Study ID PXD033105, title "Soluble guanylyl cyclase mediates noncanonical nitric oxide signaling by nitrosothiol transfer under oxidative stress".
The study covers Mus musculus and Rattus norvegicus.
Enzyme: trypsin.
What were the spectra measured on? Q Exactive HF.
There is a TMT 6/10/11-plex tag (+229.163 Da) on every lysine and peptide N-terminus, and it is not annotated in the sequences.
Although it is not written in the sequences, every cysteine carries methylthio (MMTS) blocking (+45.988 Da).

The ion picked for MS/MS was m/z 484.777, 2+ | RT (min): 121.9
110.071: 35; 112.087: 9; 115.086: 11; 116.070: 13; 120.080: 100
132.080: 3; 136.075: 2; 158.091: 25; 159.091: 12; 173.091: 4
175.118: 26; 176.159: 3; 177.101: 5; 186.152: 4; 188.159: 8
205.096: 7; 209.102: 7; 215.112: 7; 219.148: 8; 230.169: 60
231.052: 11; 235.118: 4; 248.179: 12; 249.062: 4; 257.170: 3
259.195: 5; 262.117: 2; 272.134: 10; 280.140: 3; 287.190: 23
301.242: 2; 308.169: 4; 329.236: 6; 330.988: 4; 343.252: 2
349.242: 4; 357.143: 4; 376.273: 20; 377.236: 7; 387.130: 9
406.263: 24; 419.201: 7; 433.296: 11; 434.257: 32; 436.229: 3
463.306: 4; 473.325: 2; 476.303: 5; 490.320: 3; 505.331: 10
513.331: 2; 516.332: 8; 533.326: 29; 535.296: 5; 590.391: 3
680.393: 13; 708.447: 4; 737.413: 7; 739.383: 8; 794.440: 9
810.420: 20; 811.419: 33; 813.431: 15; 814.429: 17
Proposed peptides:
- GFVFGGR, confident
Elemental formula: C43[13C]4H70N11[15N]O10; Calculated mass: 967.5442 Da; Matched intensity: 55%; Backbone bonds with an ion: 6 of 6; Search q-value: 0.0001; Measured neutral mass: 967.539 Da; Residues whose order the peaks leave open: none
Ions assigned: 112.087 is imm(R-NH3), 120.080 is imm(F), 158.091 is y1-NH3, 175.118 is y1, 177.101 is int FG-CO, 205.096 is int FG, 215.112 is y2-NH3, 230.169 is tag ion, 259.195 is a1, 262.117 is int FGG, 272.134 is y3-NH3, 287.190 is b1, 406.263 is a2, 419.201 is y4-NH3, 434.257 is b2, 436.229 is y4, 505.331 is a3, 533.326 is b3, 535.296 is y5, 680.393 is b4, 737.413 is b5, 794.440 is b6